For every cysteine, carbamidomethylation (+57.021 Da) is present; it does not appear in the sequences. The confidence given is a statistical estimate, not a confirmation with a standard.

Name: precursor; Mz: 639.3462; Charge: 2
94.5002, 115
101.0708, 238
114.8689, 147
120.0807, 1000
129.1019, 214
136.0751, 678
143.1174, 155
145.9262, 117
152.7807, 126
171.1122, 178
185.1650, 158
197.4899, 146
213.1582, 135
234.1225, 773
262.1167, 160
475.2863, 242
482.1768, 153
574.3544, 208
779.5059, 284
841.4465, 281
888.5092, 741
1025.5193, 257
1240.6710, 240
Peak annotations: 101.0708 (imm Q); 120.0807 (imm F); 129.1019 (y1-H2O); 234.1225 (a2); 262.1167 (b2); 475.2863 (y4); 574.3544 (y5); 888.5092 (y8)
Match: NFQSLNVSQIK (prob. 90%)
Formula: C56H92N16O18; Precursor mass error: +0.2 ppm; Bonds covered: 4 of 10; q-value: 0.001; Source protein: Uncharacterized protein (GSPATT00027614001, A0BDG9); Protein positions: 477-487

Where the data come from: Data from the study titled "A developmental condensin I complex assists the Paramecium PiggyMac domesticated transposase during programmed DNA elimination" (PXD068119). Source organism: Paramecium tetraurelia. Proteins were cut into peptides with trypsin. Acquired on timsTOF Pro 2.